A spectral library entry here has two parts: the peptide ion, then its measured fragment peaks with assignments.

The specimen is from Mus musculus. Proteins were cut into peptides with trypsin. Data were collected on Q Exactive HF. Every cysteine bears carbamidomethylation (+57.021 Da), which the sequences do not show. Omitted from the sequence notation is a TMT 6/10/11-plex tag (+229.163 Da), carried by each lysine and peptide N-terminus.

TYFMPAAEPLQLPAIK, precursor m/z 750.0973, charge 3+
- mz:120.08 ab:210 <immonium F>
- mz:121.06 ab:43
- mz:136.08 ab:76 <immonium Y>
- mz:141.10 ab:78 <int. PA-CO>
- mz:155.07 ab:72
- mz:169.10 ab:240 <int. PA>
- mz:169.13 ab:43
- mz:173.15 ab:51
- mz:174.93 ab:38
- mz:175.12 ab:46
- mz:183.15 ab:382 <int. PL-CO>
- mz:186.15 ab:43
- mz:201.09 ab:47 <int. AE>
- mz:209.09 ab:40
- mz:211.14 ab:245 <int. PL>
- mz:228.17 ab:46
- mz:230.17 ab:908 <cleaved tag>
- mz:240.13 ab:73 <int. PAA>
- mz:242.15 ab:74 <int. LQ>
- mz:248.18 ab:321
- mz:329.23 ab:53 <y4++>
- mz:331.22 ab:167 <b1+>
- mz:339.20 ab:290 <int. PLQ>
- mz:352.39 ab:42
- mz:369.18 ab:54 <int. PAAE>
- mz:376.28 ab:673 <y1+>
- mz:433.30 ab:64
- mz:489.36 ab:251 <y2+>
- mz:494.28 ab:265 <b2+>
- mz:560.40 ab:187 <y3+>
- mz:594.68 ab:47
- mz:613.35 ab:55 <a3+>
- mz:630.42 ab:73
- mz:641.35 ab:728 <b3+>
- mz:657.45 ab:999 <y4+>
- mz:708.86 ab:91
- mz:738.47 ab:53
- mz:744.40 ab:51 <a4+>
- mz:770.53 ab:62 <y5+>
- mz:771.38 ab:51
- mz:772.39 ab:792 <b4+>
- mz:781.12 ab:43
- mz:940.48 ab:188 <b6+>
- mz:1011.51 ab:144 <b7+>
- mz:1112.57 ab:49 <a8+>
- mz:1140.56 ab:203 <b8+>
Match confidence: 99%

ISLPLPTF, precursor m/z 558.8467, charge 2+
- mz:120.08 ab:51 <immonium F>
- mz:164.67 ab:40
- mz:166.09 ab:64 <y1+>
- mz:171.11 ab:251 <int. PT-CO>
- mz:199.11 ab:190 <int. PT>
- mz:230.17 ab:302 <cleaved tag>
- mz:267.13 ab:173 <y2+>
- mz:304.03 ab:184
- mz:313.18 ab:52
- mz:315.26 ab:76 <a1+>
- mz:343.25 ab:189 <b1+>
- mz:376.28 ab:72
- mz:430.29 ab:590 <b2+>
- mz:505.32 ab:58
- mz:515.38 ab:192 <a3+>
- mz:524.88 ab:68
- mz:525.36 ab:168 <b3-H2O+>
- mz:543.37 ab:999 <b3+>
- mz:640.42 ab:175 <b4+>
- mz:710.71 ab:151
- mz:710.74 ab:93
- mz:725.51 ab:74 <a5+>
- mz:753.51 ab:128 <b5+>
- mz:1022.01 ab:45
Match confidence: 99%

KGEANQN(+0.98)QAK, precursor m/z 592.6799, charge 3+
- mz:173.15 ab:116
- mz:176.16 ab:34
- mz:186.15 ab:35
- mz:188.16 ab:39
- mz:212.77 ab:130
- mz:212.78 ab:178
- mz:222.16 ab:30
- mz:226.08 ab:28
- mz:230.17 ab:999 <cleaved tag>
- mz:239.10 ab:80
- mz:243.11 ab:28 <int. NQ>
- mz:248.18 ab:37
- mz:280.22 ab:103
- mz:285.01 ab:224
- mz:299.06 ab:68
- mz:303.02 ab:32
- mz:308.73 ab:35
- mz:355.07 ab:160
- mz:372.75 ab:26
- mz:373.25 ab:309
- mz:376.28 ab:442 <y1+>
- mz:387.25 ab:265 <b3++>
- mz:408.77 ab:111
- mz:422.77 ab:41 <b4++>
- mz:429.30 ab:30 <y2-H2O+>
- mz:433.31 ab:37
- mz:444.29 ab:29
- mz:447.31 ab:374 <y2+>
- mz:457.28 ab:28
- mz:465.79 ab:145
- mz:470.78 ab:26 <b5-H2O++>
- mz:479.79 ab:289 <b5++>
- mz:480.28 ab:36
- mz:488.30 ab:109
- mz:529.82 ab:181
- mz:530.31 ab:27
- mz:543.82 ab:79 <b6++>
- mz:548.29 ab:26
- mz:552.82 ab:41
- mz:557.36 ab:69 <y3-H2O+>
- mz:558.34 ab:172 <y3-NH3+>
- mz:574.37 ab:28
- mz:575.37 ab:515 <y3+>
- mz:587.01 ab:33 <p-NH3+++>
- mz:587.43 ab:77 <b1+>
- mz:601.33 ab:208 <b7++>
- mz:618.38 ab:30
- mz:644.39 ab:32
- mz:644.45 ab:35 <b2+>
- mz:665.36 ab:42 <b8++>
- mz:690.40 ab:158 <y4+>
- mz:745.50 ab:78 <a3+>
- mz:765.42 ab:26
- mz:773.49 ab:102 <b3+>
- mz:801.43 ab:40 <y5-NH3+>
- mz:803.46 ab:33
- mz:810.95 ab:27
- mz:811.46 ab:82
- mz:844.53 ab:30 <b4+>
- mz:932.51 ab:32 <y6+>
- mz:958.57 ab:86 <b5+>
- mz:1044.53 ab:33
- mz:1047.54 ab:40
- mz:1201.66 ab:28 <b7+>
Match confidence: 99%